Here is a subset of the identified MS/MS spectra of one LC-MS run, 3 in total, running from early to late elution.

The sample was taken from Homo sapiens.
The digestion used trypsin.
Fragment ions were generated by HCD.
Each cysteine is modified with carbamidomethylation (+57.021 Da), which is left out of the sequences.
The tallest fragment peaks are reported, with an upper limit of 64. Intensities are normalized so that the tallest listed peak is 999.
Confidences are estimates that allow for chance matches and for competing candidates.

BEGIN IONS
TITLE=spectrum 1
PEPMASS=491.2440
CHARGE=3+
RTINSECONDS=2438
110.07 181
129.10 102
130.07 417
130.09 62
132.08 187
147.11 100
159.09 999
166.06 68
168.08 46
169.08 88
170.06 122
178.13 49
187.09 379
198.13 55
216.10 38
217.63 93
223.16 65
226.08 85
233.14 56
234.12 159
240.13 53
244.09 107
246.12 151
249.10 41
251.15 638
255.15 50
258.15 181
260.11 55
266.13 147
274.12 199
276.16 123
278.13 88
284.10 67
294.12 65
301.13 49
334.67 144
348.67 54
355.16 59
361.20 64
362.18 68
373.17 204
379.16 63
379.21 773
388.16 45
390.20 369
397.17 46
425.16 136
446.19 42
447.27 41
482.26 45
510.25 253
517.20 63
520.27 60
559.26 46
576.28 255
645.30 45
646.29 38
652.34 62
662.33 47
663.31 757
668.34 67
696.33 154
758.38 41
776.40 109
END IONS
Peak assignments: 147.11 = y1 | 276.16 = y2 | 390.20 = y3 | 576.28 = y4 | 663.31 = y5 | 776.40 = y6 | 251.15 = b2 | 379.21 = b3 | 510.25 = b4 | 696.33 = b5 | 348.67 = b5 2+ | 129.10 = y1-H2O | 130.09 = y1-NH3 | 258.15 = y2-H2O | 373.17 = y3-NH3 | 187.09 = y3-NH3 2+ | 559.26 = y4-NH3 | 645.30 = y5-H2O | 646.29 = y5-NH3 | 758.38 = y6-H2O | 233.14 = b2-H2O | 361.20 = b3-H2O | 362.18 = b3-NH3 | 223.16 = a2 | 482.26 = a4 | 668.34 = a5 | 216.10 = int(NQ(+0.98)-CO) | 244.09 = int(NQ(+0.98)) | 246.12 = int(SW-CO) | 260.11 = int(QM) | 266.13 = int(HQ) | 274.12 = int(SW) | 301.13 = int(WN) | 388.16 = int(SWN) | 397.17 = int(HQM) | 446.19 = int(QMW) | 517.20 = int(SWNQ(+0.98)) | 110.07 = imm(H) | 159.09 = imm(W)
Ranking:
- LHQMWLSWNQ(+0.98)K (98%)
Mass error: +1.6 ppm
Matched intensity: 75%
Bonds covered: 9 of 10

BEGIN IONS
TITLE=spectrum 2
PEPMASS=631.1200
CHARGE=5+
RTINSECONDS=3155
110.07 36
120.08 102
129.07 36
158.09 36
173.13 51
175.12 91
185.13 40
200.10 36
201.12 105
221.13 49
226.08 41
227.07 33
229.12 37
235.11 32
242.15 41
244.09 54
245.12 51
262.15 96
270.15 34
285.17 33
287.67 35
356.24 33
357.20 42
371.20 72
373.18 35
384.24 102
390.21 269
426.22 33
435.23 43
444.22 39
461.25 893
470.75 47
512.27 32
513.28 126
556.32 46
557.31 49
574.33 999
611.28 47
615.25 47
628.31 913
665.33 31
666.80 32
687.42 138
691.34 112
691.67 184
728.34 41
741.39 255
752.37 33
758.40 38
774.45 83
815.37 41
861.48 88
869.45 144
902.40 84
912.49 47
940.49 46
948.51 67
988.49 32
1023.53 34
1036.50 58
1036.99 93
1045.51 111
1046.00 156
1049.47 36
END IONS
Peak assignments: 175.12 = y1 | 262.15 = y2 | 390.21 = y3 | 461.25 = y4 | 574.33 = y5 | 287.67 = y5 2+ | 687.42 = y6 | 774.45 = y7 | 861.48 = y8 | 948.51 = y9 | 285.17 = b2 | 384.24 = b3 | 513.28 = b4 | 628.31 = b5 | 741.39 = b6 | 371.20 = b6 2+ | 869.45 = b7 | 435.23 = b7 2+ | 940.49 = b8 | 470.75 = b8 2+ | 988.49 = b17 2+ | 158.09 = y1-NH3 | 245.12 = y2-NH3 | 373.18 = y3-NH3 | 444.22 = y4-NH3 | 556.32 = y5-H2O | 557.31 = y5-NH3 | 611.28 = b5-NH3 | 1023.53 = b9-H2O | 512.27 = b9-H2O 2+ | 1036.99 = b18-H2O 2+ | 356.24 = a3 | 912.49 = a8 | 173.13 = int(SI-CO) | 185.13 = int(LA) | 200.10 = int(QA) | 201.12 = int(SI) | 229.12 = int(VE) | 235.11 = int(FS) | 242.15 = int(LQ) | 110.07 = imm(H) | 120.08 = imm(F)
Ranking:
- RQVEDLQATFSSIHSFQ(+0.98)DLSSSILAQSR (95%)
Mass error: +1.7 ppm
Matched intensity: 81%
Bonds covered: 17 of 27

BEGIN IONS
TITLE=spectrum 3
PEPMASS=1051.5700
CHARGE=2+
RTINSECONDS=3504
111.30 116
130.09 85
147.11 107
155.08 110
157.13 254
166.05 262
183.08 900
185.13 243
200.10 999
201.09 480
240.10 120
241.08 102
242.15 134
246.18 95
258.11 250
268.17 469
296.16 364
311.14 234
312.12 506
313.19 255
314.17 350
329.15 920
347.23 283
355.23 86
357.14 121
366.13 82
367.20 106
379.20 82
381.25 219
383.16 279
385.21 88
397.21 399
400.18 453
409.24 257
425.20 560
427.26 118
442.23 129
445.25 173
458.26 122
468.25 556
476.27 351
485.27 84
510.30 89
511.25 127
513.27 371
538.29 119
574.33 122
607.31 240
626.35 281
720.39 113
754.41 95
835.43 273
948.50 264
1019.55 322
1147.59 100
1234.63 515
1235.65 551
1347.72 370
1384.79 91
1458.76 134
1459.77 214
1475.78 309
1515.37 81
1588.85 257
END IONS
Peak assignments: 147.11 = y1 | 246.18 = y2 | 347.23 = y3 | 476.27 = y4 | 607.31 = y5 | 720.39 = y6 | 510.30 = y9 2+ | 1235.65 = y11 | 200.10 = b2 | 329.15 = b3 | 400.18 = b4 | 513.27 = b5 | 626.35 = b6 | 754.41 = b7 | 130.09 = y1-NH3 | 458.26 = y4-H2O | 1459.77 = y13-NH3 | 183.08 = b2-NH3 | 311.14 = b3-H2O | 312.12 = b3-NH3 | 383.16 = b4-NH3 | 485.27 = a5 | 157.13 = int(AL-CO) | 185.13 = int(AL) | 201.09 = int(EA) | 240.10 = int(QE-H2O) | 242.15 = int(LQ) | 258.11 = int(QE) | 296.16 = int(EAL-H2O) | 314.17 = int(EAL) | 355.23 = int(LLQ) | 427.26 = int(EALL) | 442.23 = int(QEAL) | 445.25 = int(LSLM)
Ranking:
- AQEALLQLSQ(+0.98)VLSLMETVK (90%)
Mass error: -4.1 ppm
Matched intensity: 59%
Bonds covered: 14 of 18